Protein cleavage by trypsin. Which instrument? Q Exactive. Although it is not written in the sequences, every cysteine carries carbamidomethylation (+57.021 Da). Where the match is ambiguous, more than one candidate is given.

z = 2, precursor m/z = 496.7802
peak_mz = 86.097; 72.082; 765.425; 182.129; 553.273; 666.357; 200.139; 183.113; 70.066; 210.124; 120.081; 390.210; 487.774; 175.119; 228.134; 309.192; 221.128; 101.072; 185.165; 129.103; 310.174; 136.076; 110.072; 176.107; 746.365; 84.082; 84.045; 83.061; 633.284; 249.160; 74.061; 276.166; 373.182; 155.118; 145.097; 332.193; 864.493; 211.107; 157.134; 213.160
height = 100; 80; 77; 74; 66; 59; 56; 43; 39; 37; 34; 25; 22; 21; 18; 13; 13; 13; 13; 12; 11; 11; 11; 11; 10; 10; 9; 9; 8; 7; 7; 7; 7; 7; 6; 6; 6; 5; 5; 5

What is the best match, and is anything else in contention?
QVVLYNTR
Match probability: 99%
Close rivals: none in contention

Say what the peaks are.
m/z 72.082: imm. V
m/z 74.061: imm. T
m/z 84.045: imm. Q-NH3
m/z 86.097: imm. L/I
m/z 101.072: a1+
m/z 136.076: imm. Y
m/z 175.119: y1+
m/z 185.165: internal VL-CO
m/z 200.139: a2+
m/z 210.124: b2-H2O+
m/z 211.107: b2-NH3+
m/z 213.160: internal VL
m/z 228.134: b2+
m/z 276.166: y2+
m/z 309.192: b3-H2O+
m/z 310.174: b3-NH3+
m/z 373.182: y3-NH3+
m/z 390.210: y3+
m/z 487.774: p-H2O++
m/z 553.273: y4+
m/z 666.357: y5+
m/z 765.425: y6+
m/z 864.493: y7+